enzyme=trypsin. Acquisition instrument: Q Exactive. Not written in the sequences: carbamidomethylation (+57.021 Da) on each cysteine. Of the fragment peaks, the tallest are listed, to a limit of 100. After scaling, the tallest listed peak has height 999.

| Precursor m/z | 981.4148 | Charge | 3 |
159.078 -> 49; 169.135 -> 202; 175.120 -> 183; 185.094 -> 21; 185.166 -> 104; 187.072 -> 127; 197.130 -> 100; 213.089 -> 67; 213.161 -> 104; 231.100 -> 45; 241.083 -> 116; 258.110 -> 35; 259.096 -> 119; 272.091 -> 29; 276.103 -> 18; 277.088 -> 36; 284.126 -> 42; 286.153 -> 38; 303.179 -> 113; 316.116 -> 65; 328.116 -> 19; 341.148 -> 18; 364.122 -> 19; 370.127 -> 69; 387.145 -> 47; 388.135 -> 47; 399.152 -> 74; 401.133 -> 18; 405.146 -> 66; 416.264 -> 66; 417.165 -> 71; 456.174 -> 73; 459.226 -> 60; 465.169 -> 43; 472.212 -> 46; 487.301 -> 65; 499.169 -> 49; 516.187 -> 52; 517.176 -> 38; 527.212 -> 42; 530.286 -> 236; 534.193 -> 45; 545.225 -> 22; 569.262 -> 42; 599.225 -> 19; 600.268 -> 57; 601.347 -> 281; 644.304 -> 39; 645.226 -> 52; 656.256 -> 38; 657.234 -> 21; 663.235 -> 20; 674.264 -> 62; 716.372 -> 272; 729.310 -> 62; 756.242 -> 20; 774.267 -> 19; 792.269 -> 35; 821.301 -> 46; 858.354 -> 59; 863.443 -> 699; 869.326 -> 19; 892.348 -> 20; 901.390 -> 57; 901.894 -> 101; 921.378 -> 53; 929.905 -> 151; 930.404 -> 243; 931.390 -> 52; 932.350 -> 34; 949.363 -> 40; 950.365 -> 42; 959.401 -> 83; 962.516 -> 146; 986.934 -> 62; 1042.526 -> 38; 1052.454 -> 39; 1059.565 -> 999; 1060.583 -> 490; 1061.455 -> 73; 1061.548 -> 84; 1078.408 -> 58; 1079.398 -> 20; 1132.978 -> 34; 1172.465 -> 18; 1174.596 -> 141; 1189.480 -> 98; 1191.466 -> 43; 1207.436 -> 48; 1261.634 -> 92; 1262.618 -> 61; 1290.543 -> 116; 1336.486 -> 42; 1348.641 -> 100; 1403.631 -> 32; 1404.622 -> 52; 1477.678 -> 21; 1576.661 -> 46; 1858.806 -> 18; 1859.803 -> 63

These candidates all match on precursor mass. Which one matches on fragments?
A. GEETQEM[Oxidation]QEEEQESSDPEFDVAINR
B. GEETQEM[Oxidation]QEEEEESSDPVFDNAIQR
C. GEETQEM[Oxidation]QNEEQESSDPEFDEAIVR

GEETQEM[Oxidation]QEEEEESSDPVFDNAIQR, candidate B.

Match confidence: confident, 99%
Fragment annotation:
y(1) 175.120
y(2) 303.179
y(3) 416.264
y(4) 487.301
y(5) 601.347
y(6) 716.372
y(7) 863.443
y(8) 962.516
y(9) 1059.565
y(9)^2 530.286
y(10) 1174.596
y(11) 1261.634
y(12) 1348.641
y(18)^2 1061.455
b(2) 187.072
b(3) 316.116
b(4) 417.165
b(5) 545.225
b(6) 674.264
b(7) 821.301
b(8) 949.363
b(9) 1078.408
b(10) 1207.436
b(11) 1336.486
y(2)-NH3 286.153
y(9)-NH3 1042.526
y(18)-H2O^2 1052.454
b(4)-H2O 399.152
b(5)-H2O 527.212
b(6)-H2O 656.256
b(6)-NH3 657.234
b(8)-NH3 932.350
a(2) 159.078
internal PV-CO 169.135
internal DP-CO 185.094
internal PV 197.130
internal DP 213.089
internal ET 231.100
internal EE-H2O 241.083
internal QE 258.110
internal EE 259.096
internal M[Oxidation]Q 276.103
internal EM[Oxidation] 277.088
internal EEE-H2O 370.127
internal EEE 388.135
internal QEM[Oxidation] 405.146
internal DPVF 459.226
internal EM[Oxidation]QE 534.193
internal PVFDNA 644.304
b(8) 13C 950.365